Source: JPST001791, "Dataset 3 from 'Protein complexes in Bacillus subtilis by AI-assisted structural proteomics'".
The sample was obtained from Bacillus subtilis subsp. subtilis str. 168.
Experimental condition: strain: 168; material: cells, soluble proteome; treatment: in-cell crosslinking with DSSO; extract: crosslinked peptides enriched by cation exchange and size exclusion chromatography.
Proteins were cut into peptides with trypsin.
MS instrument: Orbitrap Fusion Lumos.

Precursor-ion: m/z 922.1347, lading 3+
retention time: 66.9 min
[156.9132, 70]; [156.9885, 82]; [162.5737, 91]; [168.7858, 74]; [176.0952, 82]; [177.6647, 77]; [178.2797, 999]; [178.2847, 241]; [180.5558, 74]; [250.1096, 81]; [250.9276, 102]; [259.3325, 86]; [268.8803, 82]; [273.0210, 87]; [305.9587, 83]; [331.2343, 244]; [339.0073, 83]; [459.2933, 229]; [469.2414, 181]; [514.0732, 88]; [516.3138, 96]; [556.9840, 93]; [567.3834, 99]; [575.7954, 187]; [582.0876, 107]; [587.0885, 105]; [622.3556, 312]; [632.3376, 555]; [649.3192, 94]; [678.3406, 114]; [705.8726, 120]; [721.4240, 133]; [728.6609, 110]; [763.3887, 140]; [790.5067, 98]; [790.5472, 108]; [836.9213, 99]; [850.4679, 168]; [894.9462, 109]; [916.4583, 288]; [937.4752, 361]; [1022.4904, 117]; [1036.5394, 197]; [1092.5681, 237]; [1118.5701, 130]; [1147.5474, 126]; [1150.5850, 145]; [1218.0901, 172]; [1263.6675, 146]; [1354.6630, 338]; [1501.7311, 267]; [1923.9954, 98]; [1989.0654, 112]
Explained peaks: y3 (331.2343), y5 (459.2933), b8^2+ (469.2414), b10^2+ (575.7954), y6 (622.3556), b11^2+ (632.3376), b12^2+ (705.8726), y7 (721.4240), b13^2+ (763.3887), b14^2+ (836.9213), y8 (850.4679), precursor-17^3+ (916.4583), b8 (937.4752), b17^2+ (1022.4904), b9 (1036.5394), y10 (1092.5681), y20-18^2+ (1118.5701), b10 (1150.5850), b11 (1263.6675), y12 (1354.6630), y13 (1501.7311)
What it could be:
- RPEQPSIEVNLFDFNQEVYGAAIK - very high, 99%
Chemical formula: C125H190N32O39; Matched intensity: 53%; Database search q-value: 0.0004; From protein: Bifunctional riboflavin kinase/FMN adenylyltransferase (ribC, P54575); Protein positions: 254-277; Species: Bacillus subtilis; Stretches of unproven order: R1-E8, N15-Q16, G20-A21, A22-K24